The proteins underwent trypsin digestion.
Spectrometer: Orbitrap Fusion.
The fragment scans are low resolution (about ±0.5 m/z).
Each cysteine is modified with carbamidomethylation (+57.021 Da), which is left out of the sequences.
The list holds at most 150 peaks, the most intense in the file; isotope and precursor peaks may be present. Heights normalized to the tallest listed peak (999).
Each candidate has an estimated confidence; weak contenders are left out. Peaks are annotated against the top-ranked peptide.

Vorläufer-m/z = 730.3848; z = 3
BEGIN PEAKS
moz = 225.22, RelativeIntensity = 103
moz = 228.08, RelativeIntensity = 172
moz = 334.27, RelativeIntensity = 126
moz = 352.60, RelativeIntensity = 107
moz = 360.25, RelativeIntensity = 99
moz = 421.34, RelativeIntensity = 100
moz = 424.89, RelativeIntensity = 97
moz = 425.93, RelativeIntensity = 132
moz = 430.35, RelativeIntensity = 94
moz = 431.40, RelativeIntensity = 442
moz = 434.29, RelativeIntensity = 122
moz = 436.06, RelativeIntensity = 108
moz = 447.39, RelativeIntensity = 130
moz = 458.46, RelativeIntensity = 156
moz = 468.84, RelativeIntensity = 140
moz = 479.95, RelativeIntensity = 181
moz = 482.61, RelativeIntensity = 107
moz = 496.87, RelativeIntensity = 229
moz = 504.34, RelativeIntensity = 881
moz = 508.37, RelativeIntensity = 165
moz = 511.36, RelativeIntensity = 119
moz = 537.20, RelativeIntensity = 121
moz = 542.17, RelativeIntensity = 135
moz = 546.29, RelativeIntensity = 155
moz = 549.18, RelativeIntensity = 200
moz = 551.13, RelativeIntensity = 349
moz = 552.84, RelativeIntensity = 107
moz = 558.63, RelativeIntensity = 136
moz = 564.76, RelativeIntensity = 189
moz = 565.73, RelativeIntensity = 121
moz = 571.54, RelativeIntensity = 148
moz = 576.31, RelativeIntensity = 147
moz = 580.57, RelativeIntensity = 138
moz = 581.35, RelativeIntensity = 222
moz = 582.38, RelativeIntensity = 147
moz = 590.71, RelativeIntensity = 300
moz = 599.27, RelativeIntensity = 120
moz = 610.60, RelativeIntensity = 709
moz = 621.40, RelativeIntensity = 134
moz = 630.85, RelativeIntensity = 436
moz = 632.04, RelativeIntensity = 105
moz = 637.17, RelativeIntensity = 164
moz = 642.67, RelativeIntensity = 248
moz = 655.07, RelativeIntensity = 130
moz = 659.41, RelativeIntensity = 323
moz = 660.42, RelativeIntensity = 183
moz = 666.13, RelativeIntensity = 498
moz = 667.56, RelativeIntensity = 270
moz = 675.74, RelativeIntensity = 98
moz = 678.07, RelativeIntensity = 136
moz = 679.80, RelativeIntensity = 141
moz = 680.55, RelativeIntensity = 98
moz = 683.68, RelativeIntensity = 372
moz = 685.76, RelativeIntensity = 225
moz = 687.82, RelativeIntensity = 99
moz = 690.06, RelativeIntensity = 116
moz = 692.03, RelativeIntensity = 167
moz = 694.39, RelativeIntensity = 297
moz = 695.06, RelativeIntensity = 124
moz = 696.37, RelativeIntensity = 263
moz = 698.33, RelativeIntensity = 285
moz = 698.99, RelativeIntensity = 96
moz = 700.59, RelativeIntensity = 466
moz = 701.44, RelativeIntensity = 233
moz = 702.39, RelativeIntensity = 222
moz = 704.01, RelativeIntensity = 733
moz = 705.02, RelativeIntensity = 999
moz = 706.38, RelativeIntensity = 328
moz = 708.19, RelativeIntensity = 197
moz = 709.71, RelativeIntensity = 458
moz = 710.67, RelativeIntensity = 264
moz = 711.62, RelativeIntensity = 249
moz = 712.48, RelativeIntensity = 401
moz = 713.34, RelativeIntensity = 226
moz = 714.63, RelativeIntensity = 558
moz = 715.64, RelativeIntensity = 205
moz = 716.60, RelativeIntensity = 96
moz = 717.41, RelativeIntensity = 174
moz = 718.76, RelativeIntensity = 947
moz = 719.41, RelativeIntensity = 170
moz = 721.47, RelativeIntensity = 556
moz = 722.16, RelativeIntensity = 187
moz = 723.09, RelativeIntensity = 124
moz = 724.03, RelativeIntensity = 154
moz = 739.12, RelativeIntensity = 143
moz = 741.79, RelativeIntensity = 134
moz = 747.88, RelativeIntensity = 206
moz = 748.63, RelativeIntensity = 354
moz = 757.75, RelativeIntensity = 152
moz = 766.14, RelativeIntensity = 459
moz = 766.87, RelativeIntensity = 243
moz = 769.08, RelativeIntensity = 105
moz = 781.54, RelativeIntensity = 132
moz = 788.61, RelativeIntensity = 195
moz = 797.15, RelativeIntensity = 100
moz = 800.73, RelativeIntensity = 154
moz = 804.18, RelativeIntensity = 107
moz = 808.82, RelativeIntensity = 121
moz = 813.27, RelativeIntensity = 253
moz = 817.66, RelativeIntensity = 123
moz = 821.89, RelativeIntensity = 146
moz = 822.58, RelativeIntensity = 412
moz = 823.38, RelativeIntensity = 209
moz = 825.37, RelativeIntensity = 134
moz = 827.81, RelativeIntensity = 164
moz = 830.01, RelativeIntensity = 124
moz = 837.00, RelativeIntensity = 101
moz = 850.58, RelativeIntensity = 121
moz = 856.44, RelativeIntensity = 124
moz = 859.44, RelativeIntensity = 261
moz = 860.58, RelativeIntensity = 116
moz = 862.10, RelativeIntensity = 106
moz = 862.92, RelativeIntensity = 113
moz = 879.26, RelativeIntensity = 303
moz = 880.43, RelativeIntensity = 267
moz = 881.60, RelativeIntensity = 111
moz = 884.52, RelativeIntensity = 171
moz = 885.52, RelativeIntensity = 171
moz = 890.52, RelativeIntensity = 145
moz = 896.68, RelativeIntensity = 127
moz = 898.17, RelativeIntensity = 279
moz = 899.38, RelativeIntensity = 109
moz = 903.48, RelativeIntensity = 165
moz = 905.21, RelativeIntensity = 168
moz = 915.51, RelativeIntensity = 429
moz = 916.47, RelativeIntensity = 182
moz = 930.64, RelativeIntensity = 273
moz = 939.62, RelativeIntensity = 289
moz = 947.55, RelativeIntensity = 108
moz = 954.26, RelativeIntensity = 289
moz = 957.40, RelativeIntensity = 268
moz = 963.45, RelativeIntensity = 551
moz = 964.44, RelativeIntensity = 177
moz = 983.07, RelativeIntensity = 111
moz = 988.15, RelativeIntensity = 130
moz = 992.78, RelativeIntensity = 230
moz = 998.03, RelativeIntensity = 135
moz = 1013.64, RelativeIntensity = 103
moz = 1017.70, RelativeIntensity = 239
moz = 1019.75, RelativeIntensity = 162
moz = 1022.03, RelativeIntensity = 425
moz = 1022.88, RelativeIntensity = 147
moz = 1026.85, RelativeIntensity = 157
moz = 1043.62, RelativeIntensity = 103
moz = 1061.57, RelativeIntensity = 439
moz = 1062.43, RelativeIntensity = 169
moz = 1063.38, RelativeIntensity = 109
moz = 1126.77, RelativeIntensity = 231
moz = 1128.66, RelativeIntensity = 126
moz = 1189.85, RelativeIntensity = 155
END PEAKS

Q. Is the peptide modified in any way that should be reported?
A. No modification to report.

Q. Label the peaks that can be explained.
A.
  360.25 y3 +NVK
  431.40 y4 +A
  546.29 y5 +D
  659.41 y6 +L
  859.44 y8 +AE
  1061.57 y10 +MA
  862.10 y17++
  983.07 y19++ +IE
  1026.85 y20++ +S
  225.22 b2 +HS
  508.37 b10++
  1128.66 b11 +L
  666.13 b13++ +MA
  766.14 b15++ +AE
  822.58 b16++ +L
  915.51 b18++ +DA
  1022.03 b20++ +NV
  660.42 y6 13C
  860.58 y8 13C
  1062.43 y10 13C

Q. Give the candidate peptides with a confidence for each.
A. {"HSIEVAHLAGLMAAELDANVK": "very strong"}

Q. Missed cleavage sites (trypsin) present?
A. There are none.

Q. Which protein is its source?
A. Ribonuclease Y (rny, A0ABT5UV70), residues 333 to 353.

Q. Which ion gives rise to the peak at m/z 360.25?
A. m/z: 360.25 | Ion: y3 | Description: the last 3 residues (NVK), charge 1+

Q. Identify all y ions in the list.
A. y3, y4, y5, y6, y8, y10, y17, y19 and y20.